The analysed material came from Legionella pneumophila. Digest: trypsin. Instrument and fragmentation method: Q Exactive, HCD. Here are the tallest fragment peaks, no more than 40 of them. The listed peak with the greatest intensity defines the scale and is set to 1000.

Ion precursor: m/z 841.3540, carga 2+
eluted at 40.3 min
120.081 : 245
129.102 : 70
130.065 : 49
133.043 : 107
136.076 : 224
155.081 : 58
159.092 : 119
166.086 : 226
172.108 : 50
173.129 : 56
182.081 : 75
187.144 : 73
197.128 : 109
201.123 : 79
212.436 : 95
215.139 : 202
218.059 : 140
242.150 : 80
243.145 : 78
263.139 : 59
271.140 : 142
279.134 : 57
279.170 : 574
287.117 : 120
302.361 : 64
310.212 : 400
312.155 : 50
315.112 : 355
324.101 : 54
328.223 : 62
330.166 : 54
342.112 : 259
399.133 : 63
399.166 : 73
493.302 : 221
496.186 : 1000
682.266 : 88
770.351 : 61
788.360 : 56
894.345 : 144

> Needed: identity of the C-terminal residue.
Tyrosine [Y].

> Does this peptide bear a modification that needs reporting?
Yes. Mods: carbamidomethylation on C8 and carbamidomethylation on C14.

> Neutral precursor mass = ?
1680.693 Da, which is the difference m/z − 1.00728 multiplied by 2.

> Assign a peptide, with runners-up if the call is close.
1) LTDAGLGC(+57.02)PDWPGC(+57.02)Y: firm, 99%

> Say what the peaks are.
y1 +Y 182.081
y2 +C(+57.02) 342.112
y3 +G 399.133
y4 +P 496.186
y5 +W 682.266
y7 +PD 894.345
b2 +LT 215.139
b3 +D 330.166
b8 788.360
y2-H2O 324.101
b2-H2O 197.128
b3-H2O 312.155
b8-H2O 770.351
a2 187.144
internal PG 155.081
internal GC(+57.02) 218.059
internal AGL 242.150
internal GC(+57.02)P 315.112
internal PDW 399.166
immonium C(cam) 133.043
immonium Y 136.076
immonium W 159.092